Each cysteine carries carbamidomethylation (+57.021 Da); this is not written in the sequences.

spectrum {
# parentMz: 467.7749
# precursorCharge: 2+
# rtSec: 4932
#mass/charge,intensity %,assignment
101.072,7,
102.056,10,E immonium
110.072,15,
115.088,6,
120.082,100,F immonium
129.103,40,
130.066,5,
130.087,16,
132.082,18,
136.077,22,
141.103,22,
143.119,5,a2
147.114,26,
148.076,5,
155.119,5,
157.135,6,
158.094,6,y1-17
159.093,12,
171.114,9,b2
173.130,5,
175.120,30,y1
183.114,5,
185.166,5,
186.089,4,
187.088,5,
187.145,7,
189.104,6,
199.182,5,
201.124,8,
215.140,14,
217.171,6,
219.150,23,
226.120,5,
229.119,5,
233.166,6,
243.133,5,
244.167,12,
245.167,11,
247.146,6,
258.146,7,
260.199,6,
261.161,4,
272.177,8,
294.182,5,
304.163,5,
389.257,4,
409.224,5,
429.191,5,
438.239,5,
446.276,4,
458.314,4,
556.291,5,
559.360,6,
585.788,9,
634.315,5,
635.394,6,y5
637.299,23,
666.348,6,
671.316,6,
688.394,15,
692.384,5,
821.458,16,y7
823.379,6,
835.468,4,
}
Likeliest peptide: IGESLIFR
Match confidence: 0.75
Lower-ranked matches: VFEILSAR, probability 0.15

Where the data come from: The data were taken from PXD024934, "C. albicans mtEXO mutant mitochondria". In terms of species, the sample is from Candida albicans. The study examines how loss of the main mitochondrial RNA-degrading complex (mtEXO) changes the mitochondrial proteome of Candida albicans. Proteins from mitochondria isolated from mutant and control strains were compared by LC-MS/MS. Isolated mitochondria; filter-aided sample preparation with trypsin digestion on 30 kDa spin filters; LC-MS/MS on an LTQ Orbitrap Elite. The sample: material: isolated mitochondria; extract: FASP trypsin digest. The proteins had been digested by trypsin. The mass spectrometer used was LTQ Orbitrap Elite, with HCD as the fragmentation method.